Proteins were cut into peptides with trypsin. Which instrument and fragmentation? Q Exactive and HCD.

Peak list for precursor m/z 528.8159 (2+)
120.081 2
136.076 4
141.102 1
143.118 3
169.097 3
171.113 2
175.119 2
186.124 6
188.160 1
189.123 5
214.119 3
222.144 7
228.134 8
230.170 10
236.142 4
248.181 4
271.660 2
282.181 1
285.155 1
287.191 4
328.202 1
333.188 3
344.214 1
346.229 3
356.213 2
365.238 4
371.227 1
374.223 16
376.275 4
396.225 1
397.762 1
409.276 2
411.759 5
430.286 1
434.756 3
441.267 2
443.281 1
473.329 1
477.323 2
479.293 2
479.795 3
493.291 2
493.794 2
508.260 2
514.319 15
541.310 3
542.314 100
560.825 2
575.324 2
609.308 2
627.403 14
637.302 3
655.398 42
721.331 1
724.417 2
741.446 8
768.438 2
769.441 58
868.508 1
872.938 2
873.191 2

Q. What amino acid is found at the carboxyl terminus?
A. Residue: valine (V).

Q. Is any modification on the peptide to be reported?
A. Reportable modification: yes; a TMT 6/10/11-plex tag on the N-terminus.

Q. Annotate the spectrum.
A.
int. PA-CO 141.102
int. PA 169.097
y2-H2O 171.113
int. NV-CO 186.124
y2 189.123
int. NV 214.119
int. IN 228.134
cleaved tag 230.170
int. PAI 282.181
int. NVA 285.155
b1 287.191
a2 346.229
b2-H2O 356.213
b2 374.223
int. PAIN 396.225
a3 443.281
a4 514.319
b4 542.314
a5 627.403
b5 655.398
a6 741.446
b6 769.441
b7 868.508

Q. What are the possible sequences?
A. [+229.1629]-GSPAINVAV
Assignment confidence: 99%
Also possible: none close

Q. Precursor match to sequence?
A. The m/z should be 528.8162 in theory, so the error is -0.5 ppm.

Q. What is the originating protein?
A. Transthyretin (TTR, P02766), residues 42 to 50.